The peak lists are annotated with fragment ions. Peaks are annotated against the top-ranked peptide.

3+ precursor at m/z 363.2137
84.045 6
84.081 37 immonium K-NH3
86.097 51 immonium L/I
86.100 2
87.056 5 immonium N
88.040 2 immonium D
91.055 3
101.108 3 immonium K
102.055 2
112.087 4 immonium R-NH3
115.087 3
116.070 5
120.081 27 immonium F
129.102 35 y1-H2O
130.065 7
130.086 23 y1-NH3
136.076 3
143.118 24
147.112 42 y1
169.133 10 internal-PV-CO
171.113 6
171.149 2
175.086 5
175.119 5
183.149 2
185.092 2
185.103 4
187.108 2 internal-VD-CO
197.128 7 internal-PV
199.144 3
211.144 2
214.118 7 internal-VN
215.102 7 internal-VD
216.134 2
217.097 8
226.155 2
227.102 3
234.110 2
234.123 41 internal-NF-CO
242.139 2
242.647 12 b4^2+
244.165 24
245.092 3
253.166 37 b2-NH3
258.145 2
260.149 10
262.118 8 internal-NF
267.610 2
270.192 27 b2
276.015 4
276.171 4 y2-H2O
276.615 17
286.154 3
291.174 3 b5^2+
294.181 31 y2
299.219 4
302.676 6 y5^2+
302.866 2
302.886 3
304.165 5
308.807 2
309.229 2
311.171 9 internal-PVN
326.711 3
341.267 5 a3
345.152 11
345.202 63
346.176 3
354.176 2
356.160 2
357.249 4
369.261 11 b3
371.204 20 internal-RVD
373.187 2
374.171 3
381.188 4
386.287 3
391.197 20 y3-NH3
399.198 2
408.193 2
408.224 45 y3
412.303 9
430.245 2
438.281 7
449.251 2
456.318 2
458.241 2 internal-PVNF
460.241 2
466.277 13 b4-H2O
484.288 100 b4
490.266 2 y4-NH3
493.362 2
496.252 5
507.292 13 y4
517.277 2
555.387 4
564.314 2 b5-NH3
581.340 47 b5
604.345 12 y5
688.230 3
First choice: LRVDPVNFK
Reliability: 0.99
Formula: C50H82N14O13 | Monoisotopic mass: 1086.6186 Da | Precursor error: +0.6 ppm | Backbone bonds with an ion: 7 of 8 | Order not fixed by the main ion series: L1-R2

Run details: The biological source of the sample is Mus musculus. Digested with trypsin. These are HCD spectra acquired on Q Exactive.